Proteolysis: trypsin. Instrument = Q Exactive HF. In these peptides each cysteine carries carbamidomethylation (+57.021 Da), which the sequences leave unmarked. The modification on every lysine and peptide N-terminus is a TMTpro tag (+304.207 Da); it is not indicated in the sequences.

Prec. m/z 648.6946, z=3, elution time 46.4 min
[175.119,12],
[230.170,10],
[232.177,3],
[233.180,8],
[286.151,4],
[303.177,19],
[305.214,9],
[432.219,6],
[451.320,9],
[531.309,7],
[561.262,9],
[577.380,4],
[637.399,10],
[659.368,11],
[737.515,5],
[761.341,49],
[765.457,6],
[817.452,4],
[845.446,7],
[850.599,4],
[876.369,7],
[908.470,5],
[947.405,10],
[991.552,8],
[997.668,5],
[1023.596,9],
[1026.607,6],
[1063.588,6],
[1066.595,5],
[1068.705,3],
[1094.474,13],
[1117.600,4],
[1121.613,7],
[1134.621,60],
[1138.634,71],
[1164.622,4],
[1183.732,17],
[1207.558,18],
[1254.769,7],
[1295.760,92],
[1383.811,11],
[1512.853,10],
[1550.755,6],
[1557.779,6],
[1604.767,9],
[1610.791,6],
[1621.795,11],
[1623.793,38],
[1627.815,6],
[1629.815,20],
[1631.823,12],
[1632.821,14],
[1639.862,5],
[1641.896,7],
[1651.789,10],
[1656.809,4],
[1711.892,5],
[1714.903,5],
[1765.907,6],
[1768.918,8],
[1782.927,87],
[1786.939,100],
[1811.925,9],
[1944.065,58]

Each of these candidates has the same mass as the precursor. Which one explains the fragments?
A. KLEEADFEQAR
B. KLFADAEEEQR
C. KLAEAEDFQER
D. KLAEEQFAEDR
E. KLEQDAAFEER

Choose B, KLFADAEEEQR.

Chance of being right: 0.99
Annotated peaks:
y1: 175.119
y2-NH3: 286.151
y2: 303.177
whole tag: 305.214
y3: 432.219
y4: 561.262
b1: 737.515
y6: 761.341
b2: 850.599
y7: 876.369
y8: 947.405
b3: 997.668
b4: 1068.705
y9: 1094.474
b5: 1183.732
y10: 1207.558
b6: 1254.769
b7: 1383.811
b8: 1512.853
b9: 1641.896
precursor: 1944.065